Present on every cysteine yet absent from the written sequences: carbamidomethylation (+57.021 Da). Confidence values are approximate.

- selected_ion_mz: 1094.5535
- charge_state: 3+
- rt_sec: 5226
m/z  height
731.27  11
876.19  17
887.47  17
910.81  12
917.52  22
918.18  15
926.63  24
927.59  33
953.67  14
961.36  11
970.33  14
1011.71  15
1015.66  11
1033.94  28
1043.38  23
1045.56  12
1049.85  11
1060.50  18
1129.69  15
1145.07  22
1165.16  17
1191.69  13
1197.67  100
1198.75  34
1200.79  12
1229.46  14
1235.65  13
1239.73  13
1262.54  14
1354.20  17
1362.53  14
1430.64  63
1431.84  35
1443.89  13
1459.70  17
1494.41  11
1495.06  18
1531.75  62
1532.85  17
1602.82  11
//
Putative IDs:
1. LIAAGNEKLSTVPSAGAVATPAAGGAAGAEATSAAEE: toss-up, 60%
Ions assigned:
y14: 1191.69
y15: 1262.54
y17: 1430.64
y18: 1531.75
y19: 1602.82
b12: 1197.67
b19^2: 876.19
b20^2: 926.63
b26-H2O^2: 1129.69
b27-H2O^2: 1165.16
b35-H2O^2: 1494.41
b20-H2O^2 or y10-H2O: 917.52
b12 isotope: 1198.75
y17 isotope: 1431.84
y18 isotope: 1532.85

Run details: The sample analysed here came from Schizosaccharomyces pombe OY26. The sample: strain: oy26; material: whole cell lysate; extract: in-gel digest with GluC. Enzyme: Glu-C. These are CID spectra acquired on LTQ Orbitrap Elite. MS2 resolution: low (0.5 m/z tolerance).